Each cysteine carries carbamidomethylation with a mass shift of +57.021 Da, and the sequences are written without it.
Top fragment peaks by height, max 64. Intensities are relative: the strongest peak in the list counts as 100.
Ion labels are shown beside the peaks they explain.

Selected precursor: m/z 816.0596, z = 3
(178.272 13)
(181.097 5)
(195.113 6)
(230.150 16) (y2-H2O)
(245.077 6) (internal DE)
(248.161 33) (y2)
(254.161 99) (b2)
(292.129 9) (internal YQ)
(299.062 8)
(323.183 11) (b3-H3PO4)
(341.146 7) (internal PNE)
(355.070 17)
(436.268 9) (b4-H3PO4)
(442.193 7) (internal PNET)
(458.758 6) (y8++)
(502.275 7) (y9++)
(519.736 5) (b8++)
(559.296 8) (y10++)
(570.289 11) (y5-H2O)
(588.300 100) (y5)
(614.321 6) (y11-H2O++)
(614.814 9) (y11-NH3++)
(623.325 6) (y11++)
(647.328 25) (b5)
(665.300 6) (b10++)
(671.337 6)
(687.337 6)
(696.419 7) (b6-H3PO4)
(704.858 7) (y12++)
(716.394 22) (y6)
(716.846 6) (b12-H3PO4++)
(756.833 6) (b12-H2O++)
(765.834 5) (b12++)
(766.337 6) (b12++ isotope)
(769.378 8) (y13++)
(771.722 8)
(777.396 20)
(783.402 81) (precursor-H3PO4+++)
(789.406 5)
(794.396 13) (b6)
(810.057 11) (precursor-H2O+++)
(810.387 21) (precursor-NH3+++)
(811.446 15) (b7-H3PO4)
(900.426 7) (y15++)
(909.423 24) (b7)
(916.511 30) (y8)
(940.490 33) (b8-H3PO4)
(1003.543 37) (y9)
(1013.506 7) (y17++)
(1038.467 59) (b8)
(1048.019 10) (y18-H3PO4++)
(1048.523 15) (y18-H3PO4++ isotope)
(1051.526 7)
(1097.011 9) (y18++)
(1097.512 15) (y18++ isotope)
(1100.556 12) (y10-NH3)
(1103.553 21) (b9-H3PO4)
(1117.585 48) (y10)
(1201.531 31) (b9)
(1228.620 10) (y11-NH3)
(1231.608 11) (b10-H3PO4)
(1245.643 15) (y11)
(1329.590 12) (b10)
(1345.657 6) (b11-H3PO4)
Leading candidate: RPS[Phospho]LLFDEYQNSVTKPNETK, confident
Modifications: phosphorylation on S3
Calculated mass: 2445.1577 Da
Bond coverage: 13 of 19
Precursor neutral mass: 2445.157 Da

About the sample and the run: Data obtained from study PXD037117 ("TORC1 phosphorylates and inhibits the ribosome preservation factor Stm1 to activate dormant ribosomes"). Species in the dataset: Saccharomyces cerevisiae and Homo sapiens. Sample details: extract: phosphopeptides (Fe(III)-IMAC enrichment). MS/MS acquired on Orbitrap Fusion Lumos.